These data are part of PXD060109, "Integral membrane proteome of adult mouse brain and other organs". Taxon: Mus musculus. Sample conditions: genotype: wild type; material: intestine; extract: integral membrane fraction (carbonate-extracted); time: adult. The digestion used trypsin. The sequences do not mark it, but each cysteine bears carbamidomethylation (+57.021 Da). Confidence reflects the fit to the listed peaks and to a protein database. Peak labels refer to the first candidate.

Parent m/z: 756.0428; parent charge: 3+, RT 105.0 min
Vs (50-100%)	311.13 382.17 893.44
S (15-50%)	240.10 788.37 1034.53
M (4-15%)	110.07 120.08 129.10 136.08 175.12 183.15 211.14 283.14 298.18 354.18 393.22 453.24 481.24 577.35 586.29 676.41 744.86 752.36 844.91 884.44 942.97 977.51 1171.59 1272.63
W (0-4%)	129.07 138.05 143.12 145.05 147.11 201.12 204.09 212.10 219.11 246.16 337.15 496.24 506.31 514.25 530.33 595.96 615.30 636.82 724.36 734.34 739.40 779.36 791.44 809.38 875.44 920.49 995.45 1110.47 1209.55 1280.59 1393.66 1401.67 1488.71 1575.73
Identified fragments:
311.13,b(3)
893.44,y(17)++
382.17,b(4)
1034.53,y(10)
788.37,y(15)++
240.10,b(2)
1171.59,y(11)
354.18,a(4)
884.44,y(17)-H2O++
175.12,y(1)
1272.63,y(12)
676.41,y(6)
183.15,int. PL-CO
393.22,y(3)
977.51,y(9)
453.24,a(5)
481.24,b(5)
942.97,y(18)++
844.91,y(16)++
211.14,int. PL
577.35,y(5)
283.14,a(3)
586.29,y(11)++
744.86,y(14)++
298.18,int. PLS
110.07,imm H
120.08,imm F
514.25,int. PLSSE
615.30,int. PLSSET
791.44,y(7)
636.82,y(12)++
779.36,y(15)-H2O++
920.49,y(8)
506.31,y(4)
1575.73,y(15)
212.10,a(2)
246.16,y(2)
1401.67,y(13)
201.12,int. LS
219.11,int. FA
1488.71,y(14)
Interpretation: [Gln->pyro-Glu]-QQAAVPLSSETHGGEDVAIFAR
Confidence: 99%
Other candidates: none found
Chemical formula: C98H152N28O34; Mass error: +1.8 ppm; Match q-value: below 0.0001; Protein match: Alkaline phosphatase (Alpi, F8VPQ6); Location: 441-462; Protein's organism: Mus musculus; Neutral mass: 2265.107 Da; Residues whose order the peaks leave open: Q1-Q2